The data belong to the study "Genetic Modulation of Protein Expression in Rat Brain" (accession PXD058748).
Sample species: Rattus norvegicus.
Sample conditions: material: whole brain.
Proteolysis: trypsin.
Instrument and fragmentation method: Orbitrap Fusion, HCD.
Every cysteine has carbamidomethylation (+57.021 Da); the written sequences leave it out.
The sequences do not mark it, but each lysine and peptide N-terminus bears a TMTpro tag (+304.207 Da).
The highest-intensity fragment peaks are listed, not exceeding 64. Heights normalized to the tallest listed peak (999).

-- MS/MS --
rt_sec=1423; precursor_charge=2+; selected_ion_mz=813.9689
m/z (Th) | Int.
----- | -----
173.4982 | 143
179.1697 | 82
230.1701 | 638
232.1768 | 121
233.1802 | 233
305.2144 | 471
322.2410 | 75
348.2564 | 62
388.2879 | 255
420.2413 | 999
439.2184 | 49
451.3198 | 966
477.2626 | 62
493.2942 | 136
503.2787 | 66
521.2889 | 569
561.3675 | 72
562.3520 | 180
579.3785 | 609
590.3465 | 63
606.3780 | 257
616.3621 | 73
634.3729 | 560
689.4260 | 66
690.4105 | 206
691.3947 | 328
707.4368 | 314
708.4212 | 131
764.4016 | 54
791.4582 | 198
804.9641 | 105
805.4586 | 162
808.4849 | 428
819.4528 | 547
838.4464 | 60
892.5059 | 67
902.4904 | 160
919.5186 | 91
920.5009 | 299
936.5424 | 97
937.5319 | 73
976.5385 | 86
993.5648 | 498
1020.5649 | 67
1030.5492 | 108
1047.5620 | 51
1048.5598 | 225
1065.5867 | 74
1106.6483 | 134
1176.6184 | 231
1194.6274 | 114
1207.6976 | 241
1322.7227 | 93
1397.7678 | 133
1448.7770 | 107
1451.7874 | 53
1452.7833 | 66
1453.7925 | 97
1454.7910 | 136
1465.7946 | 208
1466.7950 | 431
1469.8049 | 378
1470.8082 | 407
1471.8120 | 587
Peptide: DTLGQTQQK
Assignment confidence: 0.99
Also possible: none close
Modifications: only the fixed ones
Theoretical neutral mass: 1625.9234 Da
Precursor error: -0.1 ppm
Intensity explained: 66%
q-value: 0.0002
Source protein: Calcium-binding and coiled-coil domain-containing protein 1 (Calcoco1, Q66HR5)
Precursor neutral mass: 1625.923 Da
Order taken from the database: none
Fragment ions: 451.3198 [y1]; 579.3785 [y2]; 707.4368 [y3]; 808.4849 [y4]; 936.5424 [y5]; 993.5648 [y6]; 1106.6483 [y7]; 1207.6976 [y8]; 420.2413 [b1]; 521.2889 [b2]; 634.3729 [b3]; 691.3947 [b4]; 819.4528 [b5]; 920.5009 [b6]; 1048.5598 [b7]; 1176.6184 [b8]; 561.3675 [y2-H2O]; 562.3520 [y2-NH3]; 689.4260 [y3-H2O]; 690.4105 [y3-NH3]; 791.4582 [y4-NH3]; 919.5186 [y5-NH3]; 976.5385 [y6-NH3]; 503.2787 [b2-H2O]; 616.3621 [b3-H2O]; 902.4904 [b6-H2O]; 1030.5492 [b7-H2O]; 493.2942 [a2]; 606.3780 [a3]; 892.5059 [a6]; 1020.5649 [a7]; 804.9641 [prec-H2O²⁺]; 805.4586 [prec-NH3²⁺]; 305.2144 [tag ion]